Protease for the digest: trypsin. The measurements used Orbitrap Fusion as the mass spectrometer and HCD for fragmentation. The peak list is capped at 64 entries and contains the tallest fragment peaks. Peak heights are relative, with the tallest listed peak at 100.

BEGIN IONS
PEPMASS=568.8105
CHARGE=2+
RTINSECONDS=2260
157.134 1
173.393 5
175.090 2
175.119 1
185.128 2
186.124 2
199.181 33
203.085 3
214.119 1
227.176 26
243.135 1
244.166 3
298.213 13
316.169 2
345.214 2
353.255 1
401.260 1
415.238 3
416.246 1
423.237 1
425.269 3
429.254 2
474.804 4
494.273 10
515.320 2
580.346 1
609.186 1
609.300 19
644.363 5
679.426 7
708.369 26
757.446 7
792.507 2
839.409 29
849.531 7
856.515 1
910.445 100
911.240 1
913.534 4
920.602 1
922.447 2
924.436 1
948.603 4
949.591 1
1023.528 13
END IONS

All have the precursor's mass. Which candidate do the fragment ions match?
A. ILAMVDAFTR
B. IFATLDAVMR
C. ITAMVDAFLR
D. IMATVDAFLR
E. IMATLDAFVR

It is A, ILAMVDAFTR. Matches among the b and y ions: 11 for A, 2 for B, 2 for C, 3 for D and 3 for E.

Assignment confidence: very high, 99%
Marked peaks:
ion	m/z
internal LA-CO	157.134
internal AM-CO	175.090
y1	175.119
internal LA	185.128
a2	199.181
internal AM	203.085
b2	227.176
b3	298.213
internal LAM	316.169
a4	401.260
internal LAMV	415.238
y3	423.237
b4	429.254
y4	494.273
y5	609.300
y6	708.369
y7	839.409
y8	910.445
y9	1023.528
Likely interfering peptide: VLRPGGVLGVLEVATPK [z=3] - y2 244.166, y3 345.214, y5 515.320, y6 644.363, b7 679.426, y7 757.446, b8 792.507, b9 849.531, y8 856.515, y9 913.534, b10 948.603